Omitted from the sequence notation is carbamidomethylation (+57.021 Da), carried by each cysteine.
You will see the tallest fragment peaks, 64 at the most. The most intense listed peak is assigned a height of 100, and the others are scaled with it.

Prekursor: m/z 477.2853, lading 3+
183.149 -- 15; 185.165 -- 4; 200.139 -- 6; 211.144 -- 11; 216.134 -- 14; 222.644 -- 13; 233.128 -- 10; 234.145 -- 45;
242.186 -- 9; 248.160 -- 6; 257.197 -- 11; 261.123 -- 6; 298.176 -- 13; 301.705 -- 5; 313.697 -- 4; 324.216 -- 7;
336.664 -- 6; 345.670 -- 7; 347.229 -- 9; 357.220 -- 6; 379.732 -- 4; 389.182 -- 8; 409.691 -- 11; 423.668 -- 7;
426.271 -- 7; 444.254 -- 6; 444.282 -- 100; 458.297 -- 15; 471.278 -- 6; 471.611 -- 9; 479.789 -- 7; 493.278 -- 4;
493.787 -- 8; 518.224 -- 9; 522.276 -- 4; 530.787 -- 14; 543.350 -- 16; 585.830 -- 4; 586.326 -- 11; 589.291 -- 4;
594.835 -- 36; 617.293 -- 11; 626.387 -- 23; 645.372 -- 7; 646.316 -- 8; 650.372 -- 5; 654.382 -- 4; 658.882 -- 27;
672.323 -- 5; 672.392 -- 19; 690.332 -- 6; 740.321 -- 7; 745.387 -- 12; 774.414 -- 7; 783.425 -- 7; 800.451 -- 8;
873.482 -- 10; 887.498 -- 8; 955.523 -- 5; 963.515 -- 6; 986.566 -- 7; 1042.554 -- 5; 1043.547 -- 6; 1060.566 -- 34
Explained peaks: 183.149 -> int PL-28, 211.144 -> int PL, 216.134 -> y2-18, 222.644 -> y4^2, 233.128 -> int PY-28, 234.145 -> y2, 242.186 -> b2, 257.197 -> int KK, 261.123 -> int PY, 298.176 -> int PLS, 347.229 -> y3, 379.732 -> b6^2, 389.182 -> int PYQ, 426.271 -> y4-18, 444.254 -> b7^2, 444.282 -> y4, 471.278 -> parent-18^3, 471.611 -> parent-17^3, 493.787 -> b8^2, 518.224 -> int PYQE, 522.276 -> y9-17^2, 530.787 -> y9^2, 543.350 -> y5, 585.830 -> y10-18^2, 586.326 -> y10-17^2, 594.835 -> y10^2, 617.293 -> int PYQEV, 650.372 -> y11-17^2, 654.382 -> y6-18, 658.882 -> y11^2, 672.392 -> y6, 783.425 -> y7-17, 800.451 -> y7, 887.498 -> b7, 963.515 -> y8, 986.566 -> b8, 1042.554 -> y9-18, 1043.547 -> y9-17, 1060.566 -> y9
Peptide: LKKPYQEVPLSK (prob. 99%)
Explained intensity: 75%; From protein: Fatty acid synthase subunit alpha (CTHT_0037740, G0S866); Order not fixed by the main ion series: S11-K12

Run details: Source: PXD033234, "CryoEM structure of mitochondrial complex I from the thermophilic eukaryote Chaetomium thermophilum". The sample was taken from Thermochaetoides thermophila. Sample details: material: purified mitochondrial complex I. The proteins were cleaved with trypsin. Instrument: Orbitrap Fusion Lumos, HCD.